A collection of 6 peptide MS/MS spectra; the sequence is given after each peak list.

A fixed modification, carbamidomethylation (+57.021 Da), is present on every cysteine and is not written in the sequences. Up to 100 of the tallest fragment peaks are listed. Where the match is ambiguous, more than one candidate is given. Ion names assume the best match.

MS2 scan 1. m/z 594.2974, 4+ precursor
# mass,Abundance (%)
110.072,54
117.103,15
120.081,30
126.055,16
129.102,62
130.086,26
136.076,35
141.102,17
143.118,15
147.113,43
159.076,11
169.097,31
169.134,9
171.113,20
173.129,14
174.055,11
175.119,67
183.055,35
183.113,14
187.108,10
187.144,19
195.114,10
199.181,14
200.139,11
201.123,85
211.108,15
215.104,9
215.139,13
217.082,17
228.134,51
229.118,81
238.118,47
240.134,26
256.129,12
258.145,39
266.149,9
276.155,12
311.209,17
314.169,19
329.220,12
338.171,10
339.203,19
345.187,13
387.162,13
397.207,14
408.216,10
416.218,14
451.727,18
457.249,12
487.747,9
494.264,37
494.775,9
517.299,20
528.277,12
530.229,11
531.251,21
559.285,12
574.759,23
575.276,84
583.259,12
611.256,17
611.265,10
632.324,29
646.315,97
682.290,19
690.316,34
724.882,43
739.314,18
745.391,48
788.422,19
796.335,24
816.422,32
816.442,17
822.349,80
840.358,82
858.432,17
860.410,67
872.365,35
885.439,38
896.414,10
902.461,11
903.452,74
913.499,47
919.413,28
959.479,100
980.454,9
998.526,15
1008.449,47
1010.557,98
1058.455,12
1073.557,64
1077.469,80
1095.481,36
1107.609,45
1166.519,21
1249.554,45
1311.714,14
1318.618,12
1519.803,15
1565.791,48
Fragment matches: 147.113 [y1 +K] | 276.155 [y2 +E] | 517.299 [y5 +AAV] | 632.324 [y6 +N(deam)] | 816.442 [y8 +AI] | 913.499 [y9 +P] | 457.249 [y9 2+] | 1010.557 [y10 +P] | 1107.609 [y11 +P] | 387.162 [b3 +RDD] | 611.256 [b5 +SH] | 682.290 [b6 +A] | 739.314 [b7 +G] | 840.358 [b8 +T] | 1008.449 [b10 +PA] | 1095.481 [b11 +S] | 1166.519 [b12 +A] | 129.102 [y1-H2O] | 130.086 [y1-NH3] | 258.145 [y2-H2O] | 822.349 [b8-H2O] | 1077.469 [b11-H2O] | 574.759 [b12-H2O 2+] | 1249.554 [b13-H2O] | 583.259 [a5] | 980.454 [a10] | 238.118 [int(GTP-H2O)] | 256.129 [int(GTP)] | 266.149 [int(PPA)] | 397.207 [int(PAIN(deam))] | 494.264 [int(PPAIN(deam))] | 110.072 [immonium H]
Hits: {"RDDSHAGTPASATPPPAIN(deam)AAVEK": "99%"}
Error: +1.9 ppm; Observed mass: 2373.160 Da; Residues the ladder does not order: R1-D3, S4-H5, P9-A10, A17-I18, A20-V22

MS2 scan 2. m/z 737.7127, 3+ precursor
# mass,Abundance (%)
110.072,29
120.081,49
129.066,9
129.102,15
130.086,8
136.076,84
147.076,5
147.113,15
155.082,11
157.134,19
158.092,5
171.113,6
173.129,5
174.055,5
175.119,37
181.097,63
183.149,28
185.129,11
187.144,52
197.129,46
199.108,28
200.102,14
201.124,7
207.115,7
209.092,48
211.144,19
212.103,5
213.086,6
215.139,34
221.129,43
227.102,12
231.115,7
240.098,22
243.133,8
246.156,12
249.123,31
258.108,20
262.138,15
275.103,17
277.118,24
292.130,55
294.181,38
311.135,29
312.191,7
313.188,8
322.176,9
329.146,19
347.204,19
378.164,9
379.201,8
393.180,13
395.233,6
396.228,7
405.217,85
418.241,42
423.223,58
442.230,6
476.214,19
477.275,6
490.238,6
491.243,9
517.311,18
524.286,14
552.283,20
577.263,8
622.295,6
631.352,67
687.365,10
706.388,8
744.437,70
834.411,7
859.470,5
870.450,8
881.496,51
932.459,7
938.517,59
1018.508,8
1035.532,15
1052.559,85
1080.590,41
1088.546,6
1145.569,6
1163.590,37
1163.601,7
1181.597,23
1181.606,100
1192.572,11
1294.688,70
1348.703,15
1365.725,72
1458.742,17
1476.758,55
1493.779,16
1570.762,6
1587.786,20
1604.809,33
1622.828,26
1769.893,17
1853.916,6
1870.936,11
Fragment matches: 175.119 [y1 +R] | 246.156 [y2 +A] | 347.204 [y3 +T] | 418.241 [y4 +A] | 517.311 [y5 +V] | 631.352 [y6 +N] | 744.437 [y7 +L] | 881.496 [y8 +H] | 938.517 [y9 +G] | 1052.559 [y10 +N] | 1181.606 [y11 +E] | 1294.688 [y12 +I] | 1365.725 [y13 +A] | 1493.779 [y14 +Q] | 1622.828 [y15 +E] | 1769.893 [y16 +F] | 1870.936 [y17 +T] | 227.102 [b2 +EP] | 932.459 [b17 2+] | 1018.508 [b19 2+ +TA] | 158.092 [y1-NH3] | 1035.532 [y10-NH3] | 1163.590 [y11-H2O] | 1348.703 [y13-NH3] | 1476.758 [y14-NH3] | 1604.809 [y15-H2O] | 1853.916 [y17-NH3] | 209.092 [b2-H2O] | 322.176 [b3-H2O] | 423.223 [b4-H2O] | 199.108 [a2] | 312.191 [a3] | 157.134 [int(AI-CO)] | 171.113 [int(VA)] | 183.149 [int(PL-CO)] | 185.129 [int(AI)] | 187.144 [int(LT-CO)] | 197.129 [int(LT-H2O)] | 200.102 [int(QA)] | 211.144 [int(PL)] | 215.139 [int(LT)] | 221.129 [int(TF-CO)] | 231.115 [int(TF-H2O)] | 240.098 [int(EQ-H2O)] | 243.133 [int(IE)] | 249.123 [int(TF)] | 258.108 [int(EQ)] | 277.118 [int(FE)] | 311.135 [int(EQA-H2O)] | 313.188 [int(QAI)] | 329.146 [int(EQA)] | 378.164 [int(TFE)] | 442.230 [int(EQAI)] | 476.214 [int(FEQA)] | 110.072 [immonium H] | 120.081 [immonium F]
Hits: {"EPLTFEQAIENGHLNVATAR at M+1": "99%"}
Observed mass: 2210.116 Da (M+1 peak); Residues the ladder does not order: E1-P2

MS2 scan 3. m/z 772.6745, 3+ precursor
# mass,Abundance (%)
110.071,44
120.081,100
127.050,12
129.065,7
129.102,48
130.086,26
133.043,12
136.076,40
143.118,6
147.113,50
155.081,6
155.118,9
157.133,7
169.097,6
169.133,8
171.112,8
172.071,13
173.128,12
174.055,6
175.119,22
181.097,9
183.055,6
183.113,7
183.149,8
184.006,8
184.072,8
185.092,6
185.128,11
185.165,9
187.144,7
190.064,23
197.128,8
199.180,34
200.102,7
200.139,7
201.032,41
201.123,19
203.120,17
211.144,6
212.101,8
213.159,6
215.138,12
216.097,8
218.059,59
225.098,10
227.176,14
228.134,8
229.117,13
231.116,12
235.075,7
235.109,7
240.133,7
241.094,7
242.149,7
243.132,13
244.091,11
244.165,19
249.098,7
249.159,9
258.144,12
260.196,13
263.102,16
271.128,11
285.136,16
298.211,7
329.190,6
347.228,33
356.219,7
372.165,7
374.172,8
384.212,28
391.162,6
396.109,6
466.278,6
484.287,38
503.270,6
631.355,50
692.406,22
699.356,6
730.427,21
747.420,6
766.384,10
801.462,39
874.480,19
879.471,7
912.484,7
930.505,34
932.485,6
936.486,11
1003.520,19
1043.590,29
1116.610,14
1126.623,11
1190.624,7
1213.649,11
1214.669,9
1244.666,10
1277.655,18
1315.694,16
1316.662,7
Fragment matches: 147.113 [y1 +K] | 260.196 [y2 +I] | 347.228 [y3 +S] | 484.287 [y4 +H] | 631.355 [y5 +F] | 730.427 [y6 +V] | 801.462 [y7 +A] | 930.505 [y8 +E] | 1043.590 [y9 +L] | 1190.624 [y10 +M(ox)] | 1277.655 [y11 +S] | 218.059 [b2 +GC] | 129.102 [y1-H2O] | 130.086 [y1-NH3] | 466.278 [y4-H2O] | 912.484 [y8-H2O] | 1126.623 [y10-CH4SO] | 1213.649 [y11-CH4SO] | 190.064 [a2] | 372.165 [int(FHS)] | 391.162 [int(FDQ)] | 110.071 [immonium H] | 120.081 [immonium F] | 133.043 [immonium C(cam)]
Hits: {"GCNGSGDFDQSM(ox)LEAVFHSIK at M+1": "98%"}
Observed mass: 2315.002 Da (M+1 peak); Residues the ladder does not order: G1-C2, N3-Q10

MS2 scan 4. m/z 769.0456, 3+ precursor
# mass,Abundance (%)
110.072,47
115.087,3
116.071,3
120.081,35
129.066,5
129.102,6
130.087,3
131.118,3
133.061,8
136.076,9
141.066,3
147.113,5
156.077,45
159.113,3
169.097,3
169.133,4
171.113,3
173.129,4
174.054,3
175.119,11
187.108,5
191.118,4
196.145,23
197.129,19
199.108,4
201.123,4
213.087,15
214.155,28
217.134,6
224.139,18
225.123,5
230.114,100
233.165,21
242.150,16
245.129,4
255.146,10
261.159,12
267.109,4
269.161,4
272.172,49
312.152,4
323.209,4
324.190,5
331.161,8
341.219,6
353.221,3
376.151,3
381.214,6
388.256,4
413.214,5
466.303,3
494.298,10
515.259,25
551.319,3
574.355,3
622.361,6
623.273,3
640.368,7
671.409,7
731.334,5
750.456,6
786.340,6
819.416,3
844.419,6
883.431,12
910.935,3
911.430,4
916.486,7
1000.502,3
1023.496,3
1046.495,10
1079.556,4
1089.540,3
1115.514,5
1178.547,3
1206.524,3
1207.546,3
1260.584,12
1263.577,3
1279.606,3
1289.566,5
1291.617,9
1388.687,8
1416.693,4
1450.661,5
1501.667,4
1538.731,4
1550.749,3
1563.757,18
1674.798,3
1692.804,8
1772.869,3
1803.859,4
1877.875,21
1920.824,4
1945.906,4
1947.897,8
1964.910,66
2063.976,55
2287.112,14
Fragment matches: 175.119 [y1 +R] | 272.172 [y2 +P] | 515.259 [y4 +NE] | 731.334 [y6 +TD] | 844.419 [y7 +L] | 1260.584 [y10 +PW(kyn)E] | 1416.693 [y11 +R] | 1563.757 [y12 +F] | 1692.804 [y13 +E] | 910.935 [y14 2+ +Q] | 1877.875 [y15 +G] | 1964.910 [y16 +S] | 2063.976 [y17 +V] | 242.150 [b2 +QL] | 341.219 [b3 +V] | 255.146 [y2-NH3] | 1674.798 [y13-H2O] | 1947.897 [y16-NH3] | 1023.496 [y17-H2O 2+] | 224.139 [b2-H2O] | 225.123 [b2-NH3] | 323.209 [b3-H2O] | 324.190 [b3-NH3] | 1772.869 [b15-H2O] | 214.155 [a2] | 159.113 [int(VS-CO)] | 169.097 [int(VS-H2O)] | 187.108 [int(VS)] | 120.081 [immonium F] | 911.430 [y14 2+ iso1]
Hits: {"QLVSGQEFRPW(kyn)ELTDNEPR": "85%", "something unlisted": "15%"}
Error: +0.6 ppm; Observed mass: 2304.115 Da; Residues the ladder does not order: Q1-L2, P10-E12, T14-D15, N16-E17

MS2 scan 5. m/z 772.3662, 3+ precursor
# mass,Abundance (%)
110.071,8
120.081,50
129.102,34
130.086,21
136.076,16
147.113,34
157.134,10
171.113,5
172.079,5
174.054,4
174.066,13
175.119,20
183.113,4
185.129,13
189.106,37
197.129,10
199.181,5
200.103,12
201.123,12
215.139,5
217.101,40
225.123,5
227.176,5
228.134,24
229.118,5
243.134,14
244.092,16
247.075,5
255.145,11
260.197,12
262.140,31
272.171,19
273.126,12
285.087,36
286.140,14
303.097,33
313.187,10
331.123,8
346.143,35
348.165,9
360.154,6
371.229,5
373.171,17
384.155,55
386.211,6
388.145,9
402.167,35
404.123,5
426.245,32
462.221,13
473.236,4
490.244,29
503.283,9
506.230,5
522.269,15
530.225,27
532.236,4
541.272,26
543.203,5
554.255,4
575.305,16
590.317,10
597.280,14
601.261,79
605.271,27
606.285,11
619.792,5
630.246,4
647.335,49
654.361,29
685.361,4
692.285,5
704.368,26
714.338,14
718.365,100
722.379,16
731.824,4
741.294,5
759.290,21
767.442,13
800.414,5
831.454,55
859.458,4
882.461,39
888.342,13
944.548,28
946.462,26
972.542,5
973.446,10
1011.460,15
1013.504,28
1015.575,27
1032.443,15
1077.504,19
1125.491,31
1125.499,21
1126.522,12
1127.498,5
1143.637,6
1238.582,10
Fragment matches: 175.119 [y1 +R] | 272.171 [y2 +P] | 490.244 [y4 +AM(ox)] | 605.271 [y5 +D] | 718.365 [y6 +I] | 946.462 [y8 +DI] | 1077.504 [y9 +M] | 286.140 [b3 +N(deam)GL] | 522.269 [b5 +VH] | 722.379 [b7 +TV] | 1011.460 [b9 +CE] | 506.230 [b9 2+] | 1125.499 [b10 +N] | 1238.582 [b11 +I] | 619.792 [b11 2+] | 255.145 [y2-NH3] | 426.245 [y4-CH4SO] | 541.272 [y5-CH4SO] | 654.361 [y6-CH4SO] | 767.442 [y7-CH4SO] | 1013.504 [y9-CH4SO] | 606.285 [b6-NH3] | 704.368 [b7-H2O] | 554.255 [b10-H2O 2+] | 404.123 [int(CEN)] | 110.071 [immonium H]
Hits: {"N(deam)GLVHTVCENIMDIIDAM(ox)PR": "95%"}
Error: +0.5 ppm; Observed mass: 2314.077 Da; Residues the ladder does not order: N1-L3, V4-H5, T6-V7, C8-E9, D13-I14, A17-M18

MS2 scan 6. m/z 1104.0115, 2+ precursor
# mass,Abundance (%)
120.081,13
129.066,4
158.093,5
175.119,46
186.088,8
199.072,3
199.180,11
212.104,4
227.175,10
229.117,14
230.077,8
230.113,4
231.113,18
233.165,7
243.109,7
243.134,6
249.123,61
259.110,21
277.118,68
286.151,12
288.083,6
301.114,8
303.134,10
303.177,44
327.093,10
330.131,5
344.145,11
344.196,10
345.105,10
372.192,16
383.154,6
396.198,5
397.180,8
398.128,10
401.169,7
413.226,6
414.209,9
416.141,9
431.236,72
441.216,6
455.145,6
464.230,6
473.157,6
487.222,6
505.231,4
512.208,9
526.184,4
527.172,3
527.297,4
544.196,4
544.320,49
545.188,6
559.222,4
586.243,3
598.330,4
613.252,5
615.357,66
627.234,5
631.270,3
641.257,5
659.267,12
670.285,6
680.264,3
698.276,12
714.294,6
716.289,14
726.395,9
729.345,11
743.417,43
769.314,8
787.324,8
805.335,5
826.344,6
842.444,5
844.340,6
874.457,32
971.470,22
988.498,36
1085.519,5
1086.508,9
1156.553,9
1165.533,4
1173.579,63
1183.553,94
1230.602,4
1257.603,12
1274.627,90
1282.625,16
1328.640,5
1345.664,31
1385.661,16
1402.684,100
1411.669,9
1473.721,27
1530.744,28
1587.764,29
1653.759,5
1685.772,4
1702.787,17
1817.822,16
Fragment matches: 175.119 [y1 +R] | 303.177 [y2 +Q] | 431.236 [y3 +Q] | 544.320 [y4 +L] | 615.357 [y5 +A] | 743.417 [y6 +Q] | 874.457 [y7 +M] | 988.498 [y8 +N] | 1173.579 [y10 +AN] | 1274.627 [y11 +T] | 1345.664 [y12 +A] | 1402.684 [y13 +G] | 1473.721 [y14 +A] | 1530.744 [y15 +G] | 1587.764 [y16 +G] | 1702.787 [y17 +N(deam)] | 1817.822 [y18 +D] | 277.118 [b2 +EF] | 505.231 [b4 +ID] | 805.335 [b8] | 158.093 [y1-NH3] | 286.151 [y2-NH3] | 413.226 [y3-H2O] | 414.209 [y3-NH3] | 527.297 [y4-NH3] | 598.330 [y5-NH3] | 726.395 [y6-NH3] | 971.470 [y8-NH3] | 1085.519 [y9-NH3] | 1156.553 [y10-NH3] | 1257.603 [y11-NH3] | 1328.640 [y12-NH3] | 1385.661 [y13-NH3] | 1685.772 [y17-NH3] | 259.110 [b2-H2O] | 372.192 [b3-H2O] | 487.222 [b4-H2O] | 659.267 [b6-H2O] | 716.289 [b7-H2O] | 787.324 [b8-H2O] | 844.340 [b9-H2O] | 249.123 [a2] | 129.066 [int(GA)] | 186.088 [int(AN)] | 212.104 [int(GAT-H2O)] | 229.117 [int(ID)] | 230.077 [int(N(deam)GG)] | 230.113 [int(GAT)] | 243.109 [int(GGAG)] | 288.083 [int(DN(deam)G)] | 301.114 [int(N(deam)GGA)] | 344.145 [int(IDN(deam))] | 345.105 [int(DN(deam)GG)] | 401.169 [int(IDN(deam)G)] | 120.081 [immonium F]
Hits: {"EFIDN(deam)GGAGATANNMQALQQR": "99%"}
Error: +0.5 ppm; Observed mass: 2206.008 Da; Residues the ladder does not order: E1-F2, A12-N13

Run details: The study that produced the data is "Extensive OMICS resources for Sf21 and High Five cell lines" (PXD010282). Species in the dataset: Spodoptera frugiperda and Trichoplusia ni. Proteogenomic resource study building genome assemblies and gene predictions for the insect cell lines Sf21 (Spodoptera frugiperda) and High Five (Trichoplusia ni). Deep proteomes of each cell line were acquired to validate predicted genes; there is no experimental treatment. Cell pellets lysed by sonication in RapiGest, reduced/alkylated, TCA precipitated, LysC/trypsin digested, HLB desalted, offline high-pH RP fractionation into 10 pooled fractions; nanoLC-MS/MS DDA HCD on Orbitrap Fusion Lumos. Protease for the digest: trypsin. Processing: isotope clusters collapsed and converted to charge 1; other peaks left as measured.